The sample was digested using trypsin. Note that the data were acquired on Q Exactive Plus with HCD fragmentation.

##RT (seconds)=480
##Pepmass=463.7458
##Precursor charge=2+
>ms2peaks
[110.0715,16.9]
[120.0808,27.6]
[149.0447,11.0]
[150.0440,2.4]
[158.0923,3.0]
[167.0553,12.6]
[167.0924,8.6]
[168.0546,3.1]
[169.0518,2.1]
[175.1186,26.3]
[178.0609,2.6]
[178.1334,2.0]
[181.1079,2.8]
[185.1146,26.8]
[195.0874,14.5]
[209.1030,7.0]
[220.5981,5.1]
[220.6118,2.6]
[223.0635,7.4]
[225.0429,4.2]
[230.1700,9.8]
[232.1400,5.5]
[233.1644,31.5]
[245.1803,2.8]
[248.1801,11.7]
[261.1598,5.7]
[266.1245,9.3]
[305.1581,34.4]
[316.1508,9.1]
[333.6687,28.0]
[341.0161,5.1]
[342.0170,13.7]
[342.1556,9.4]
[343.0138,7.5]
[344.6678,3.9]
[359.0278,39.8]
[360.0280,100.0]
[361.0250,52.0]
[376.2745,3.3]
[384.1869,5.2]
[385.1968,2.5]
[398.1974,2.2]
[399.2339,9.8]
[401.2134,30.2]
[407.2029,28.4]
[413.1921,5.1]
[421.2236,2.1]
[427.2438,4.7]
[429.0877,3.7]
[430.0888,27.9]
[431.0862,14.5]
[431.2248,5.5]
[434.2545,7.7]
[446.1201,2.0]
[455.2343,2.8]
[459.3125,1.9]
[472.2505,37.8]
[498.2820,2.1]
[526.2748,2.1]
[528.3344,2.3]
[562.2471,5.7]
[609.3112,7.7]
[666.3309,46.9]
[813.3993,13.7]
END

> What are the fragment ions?
175.1186 y1, 401.2134 y3, 472.2505 y4, 609.3112 y5, 305.1581 y5^2+, 666.3309 y6, 333.6687 y6^2+, 813.3993 y7, 407.2029 y7^2+, 261.1598 b2, 455.2343 b4, 526.2748 b5, 158.0923 y1-NH3, 384.1869 y3-NH3, 398.1974 y7-H2O^2+, 233.1644 a2, 427.2438 a4, 498.2820 a5, 167.0924 int. GH-CO, 181.1079 int. HA-CO, 195.0874 int. GH, 209.1030 int. HA, 266.1245 int. GHA, 342.1556 int. FGH, 413.1921 int. FGHA, 110.0715 immonium H, 120.0808 immonium F

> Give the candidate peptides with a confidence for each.
1) IFGHAPER (99%)

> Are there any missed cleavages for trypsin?
No.

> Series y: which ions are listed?
y1, y3, y4, y5, y6 and y7.